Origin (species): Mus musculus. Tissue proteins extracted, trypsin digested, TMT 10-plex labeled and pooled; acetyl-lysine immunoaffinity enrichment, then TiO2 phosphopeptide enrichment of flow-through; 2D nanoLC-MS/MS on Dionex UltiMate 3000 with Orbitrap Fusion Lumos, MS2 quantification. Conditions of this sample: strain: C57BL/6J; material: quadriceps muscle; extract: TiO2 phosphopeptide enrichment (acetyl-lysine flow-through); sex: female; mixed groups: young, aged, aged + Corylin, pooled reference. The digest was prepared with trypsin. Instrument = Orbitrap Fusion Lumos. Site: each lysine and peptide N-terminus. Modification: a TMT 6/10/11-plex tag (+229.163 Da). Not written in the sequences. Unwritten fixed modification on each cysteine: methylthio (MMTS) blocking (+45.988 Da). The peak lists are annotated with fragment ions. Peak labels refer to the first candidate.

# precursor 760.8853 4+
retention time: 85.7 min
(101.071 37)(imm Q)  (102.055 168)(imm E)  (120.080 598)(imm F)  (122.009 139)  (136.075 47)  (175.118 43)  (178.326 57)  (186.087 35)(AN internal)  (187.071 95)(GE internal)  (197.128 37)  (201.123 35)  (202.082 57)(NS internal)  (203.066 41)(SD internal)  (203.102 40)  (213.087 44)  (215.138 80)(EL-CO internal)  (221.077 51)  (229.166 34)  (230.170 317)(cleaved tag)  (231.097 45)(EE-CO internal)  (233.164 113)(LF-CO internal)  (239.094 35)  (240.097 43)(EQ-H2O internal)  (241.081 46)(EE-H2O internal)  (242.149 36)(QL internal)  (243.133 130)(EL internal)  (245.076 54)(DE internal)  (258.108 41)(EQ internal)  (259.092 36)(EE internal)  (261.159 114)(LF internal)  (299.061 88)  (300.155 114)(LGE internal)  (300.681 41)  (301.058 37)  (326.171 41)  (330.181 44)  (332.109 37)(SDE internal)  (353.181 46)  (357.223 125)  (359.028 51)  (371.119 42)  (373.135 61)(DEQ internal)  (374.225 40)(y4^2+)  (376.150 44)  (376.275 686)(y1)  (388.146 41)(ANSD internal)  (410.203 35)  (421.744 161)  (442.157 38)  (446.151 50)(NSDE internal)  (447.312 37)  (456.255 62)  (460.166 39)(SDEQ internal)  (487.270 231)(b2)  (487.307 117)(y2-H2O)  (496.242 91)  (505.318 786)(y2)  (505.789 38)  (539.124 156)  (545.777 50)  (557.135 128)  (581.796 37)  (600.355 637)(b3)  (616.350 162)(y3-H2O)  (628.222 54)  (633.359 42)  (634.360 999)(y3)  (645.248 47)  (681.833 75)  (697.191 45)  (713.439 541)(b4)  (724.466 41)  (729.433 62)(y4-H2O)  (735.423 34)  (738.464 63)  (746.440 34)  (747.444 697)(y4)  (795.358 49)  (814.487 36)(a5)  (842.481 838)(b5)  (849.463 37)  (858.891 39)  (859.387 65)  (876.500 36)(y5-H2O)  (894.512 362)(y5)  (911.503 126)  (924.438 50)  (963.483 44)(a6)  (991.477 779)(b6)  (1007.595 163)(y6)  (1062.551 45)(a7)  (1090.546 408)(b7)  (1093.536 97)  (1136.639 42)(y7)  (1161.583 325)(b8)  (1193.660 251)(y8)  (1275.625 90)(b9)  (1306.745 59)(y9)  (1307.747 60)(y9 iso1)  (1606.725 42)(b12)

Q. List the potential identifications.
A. QELIECVANSDEQLGELFLEEK
Chance of being right: 99%

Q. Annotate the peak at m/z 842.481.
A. The ion b5 accounts for m/z 842.481: the first 5 residues (QELIE), charge 1+.